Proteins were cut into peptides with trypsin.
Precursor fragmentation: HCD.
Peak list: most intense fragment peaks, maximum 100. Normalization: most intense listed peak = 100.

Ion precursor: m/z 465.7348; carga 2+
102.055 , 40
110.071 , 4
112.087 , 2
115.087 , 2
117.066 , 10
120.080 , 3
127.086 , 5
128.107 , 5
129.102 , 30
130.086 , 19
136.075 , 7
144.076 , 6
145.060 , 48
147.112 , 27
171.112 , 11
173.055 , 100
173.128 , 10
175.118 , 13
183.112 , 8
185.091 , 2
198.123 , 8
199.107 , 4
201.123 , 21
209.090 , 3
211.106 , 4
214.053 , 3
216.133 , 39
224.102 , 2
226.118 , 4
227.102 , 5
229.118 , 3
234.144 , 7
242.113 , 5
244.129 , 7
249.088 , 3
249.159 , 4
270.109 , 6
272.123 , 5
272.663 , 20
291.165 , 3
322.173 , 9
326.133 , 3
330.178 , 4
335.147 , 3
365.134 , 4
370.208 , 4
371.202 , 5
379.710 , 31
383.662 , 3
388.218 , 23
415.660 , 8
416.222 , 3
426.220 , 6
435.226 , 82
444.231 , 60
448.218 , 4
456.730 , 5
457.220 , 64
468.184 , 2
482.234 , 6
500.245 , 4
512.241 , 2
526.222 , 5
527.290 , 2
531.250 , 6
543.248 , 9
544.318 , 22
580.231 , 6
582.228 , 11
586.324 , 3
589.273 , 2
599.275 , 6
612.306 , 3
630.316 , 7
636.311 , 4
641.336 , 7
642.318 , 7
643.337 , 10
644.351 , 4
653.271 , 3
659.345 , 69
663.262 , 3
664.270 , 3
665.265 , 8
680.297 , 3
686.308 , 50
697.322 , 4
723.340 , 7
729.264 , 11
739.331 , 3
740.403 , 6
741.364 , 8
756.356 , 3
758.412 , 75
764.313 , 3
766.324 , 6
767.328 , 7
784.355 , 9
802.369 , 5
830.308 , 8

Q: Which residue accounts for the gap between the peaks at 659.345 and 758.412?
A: It works out to 99.067, which fits valine (V) (residue mass 99.068).

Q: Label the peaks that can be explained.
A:
147.112,y1 +K
234.144,y2 +S
291.165,y3 +G
388.218,y4 +P
544.318,y5 +R
272.663,y5++
659.345,y6 +D
330.178,y6++
758.412,y7 +V
379.710,y7++
173.055,b1 +[+43.0058]-E
272.123,b2 +V
543.248,b4 +DR
697.322,b6 +PG
784.355,b7 +S
129.102,y1-H2O
130.086,y1-NH3
216.133,y2-H2O
370.208,y4-H2O
527.290,y5-NH3
641.336,y6-H2O
642.318,y6-NH3
740.403,y7-H2O
526.222,b4-NH3
680.297,b6-NH3
767.328,b7-NH3
145.060,a1
244.129,a2
756.356,a7
456.730,prec-H2O++
457.220,prec-NH3++
224.102,int PGS-H2O
242.113,int PGS
371.202,int VDR
102.055,Imm-E
112.087,Imm-R-NH3

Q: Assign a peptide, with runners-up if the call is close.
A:
* [+43.0058]-EVDRPGSK [firm, 99%]

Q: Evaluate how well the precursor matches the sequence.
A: Compared with the calculated m/z (465.7356), the error amounts to -1.7 ppm.